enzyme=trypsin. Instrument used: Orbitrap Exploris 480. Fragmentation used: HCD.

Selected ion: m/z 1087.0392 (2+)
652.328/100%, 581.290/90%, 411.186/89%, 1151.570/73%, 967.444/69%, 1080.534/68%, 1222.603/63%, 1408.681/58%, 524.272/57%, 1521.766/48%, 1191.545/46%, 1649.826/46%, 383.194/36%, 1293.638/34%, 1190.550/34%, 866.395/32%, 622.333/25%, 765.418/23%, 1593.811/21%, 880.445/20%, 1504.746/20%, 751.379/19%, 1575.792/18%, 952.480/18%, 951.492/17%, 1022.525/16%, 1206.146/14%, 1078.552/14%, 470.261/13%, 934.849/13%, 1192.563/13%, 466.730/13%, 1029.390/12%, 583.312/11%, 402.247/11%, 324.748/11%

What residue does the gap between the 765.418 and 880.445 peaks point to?
The difference is 115.027, which corresponds to aspartate (D), residue mass 115.027.

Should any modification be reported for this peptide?
Yes. Modification entry: cyclisation to pyroglutamate on the N-terminus.

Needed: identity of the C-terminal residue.
Arginine, i.e. R.

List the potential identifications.
[Gln->pyro-Glu]-QDALLGALDAAALTDEGYGVAR (prob. 99%)

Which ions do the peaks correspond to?
402.247: y4; 622.333: y6; 751.379: y7; 866.395: y8; 967.444: y9; 1080.534: y10; 1151.570: y11; 1222.603: y12; 1293.638: y13; 1408.681: y14; 1521.766: y15; 1649.826: y17; 411.186: b4; 524.272: b5; 581.290: b6; 652.328: b7; 765.418: b8; 880.445: b9; 951.492: b10; 1022.525: b11; 1504.746: y15-NH3; 1575.792: y16-NH3; 383.194: a4

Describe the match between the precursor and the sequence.
m/z calculated: 1087.0422. Resulting error: -2.8 ppm.